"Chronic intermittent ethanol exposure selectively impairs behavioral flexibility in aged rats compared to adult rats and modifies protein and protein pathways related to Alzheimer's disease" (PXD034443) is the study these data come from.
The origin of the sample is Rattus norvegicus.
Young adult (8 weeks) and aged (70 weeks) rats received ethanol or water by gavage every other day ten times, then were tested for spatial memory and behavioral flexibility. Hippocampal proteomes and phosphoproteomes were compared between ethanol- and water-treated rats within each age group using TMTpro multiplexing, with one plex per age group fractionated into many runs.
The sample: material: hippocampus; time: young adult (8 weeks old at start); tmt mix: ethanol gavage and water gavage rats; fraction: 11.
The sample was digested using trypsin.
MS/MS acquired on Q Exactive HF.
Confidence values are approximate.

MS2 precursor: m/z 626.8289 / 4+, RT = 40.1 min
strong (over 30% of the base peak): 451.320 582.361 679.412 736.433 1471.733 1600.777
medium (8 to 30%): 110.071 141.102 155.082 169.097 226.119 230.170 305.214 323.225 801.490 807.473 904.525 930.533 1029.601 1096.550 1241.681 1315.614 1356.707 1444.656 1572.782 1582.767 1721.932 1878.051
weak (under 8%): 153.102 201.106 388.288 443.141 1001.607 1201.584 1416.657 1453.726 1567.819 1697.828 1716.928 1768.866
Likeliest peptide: K[+304.2071]RPDEVPDDDEPAGPMK[+304.2071]
Est. probability: 98%
Mods: a TMTpro tag on K1 and a TMTpro tag on K17
Formula: C95[13C]14H176N24[15N]4O36S
Theoretical neutral mass: 2503.2874 Da
Precursor neutral mass: 2503.286 Da
Residues the ladder does not order: K1-D4, P7-D8
Matched peaks: 1471.733 is b10, 1600.777 is b11, 679.412 is y3, 451.320 is y1, 582.361 is y2, 736.433 is y4, 1029.601 is b6, 1572.782 is a11, 1356.707 is b9, 1241.681 is b8, 930.533 is b5, 155.082 is GP internal, 801.490 is b4, 807.473 is y5, 141.102 is PA-CO internal, 169.097 is PA internal, 305.214 is cleaved tag, 904.525 is y6, 226.119 is PAG internal, 1582.767 is b11-H2O, 1001.607 is a6, 1697.828 is b12, 1453.726 is b10-H2O, 443.141 is PDDD internal, 1768.866 is b13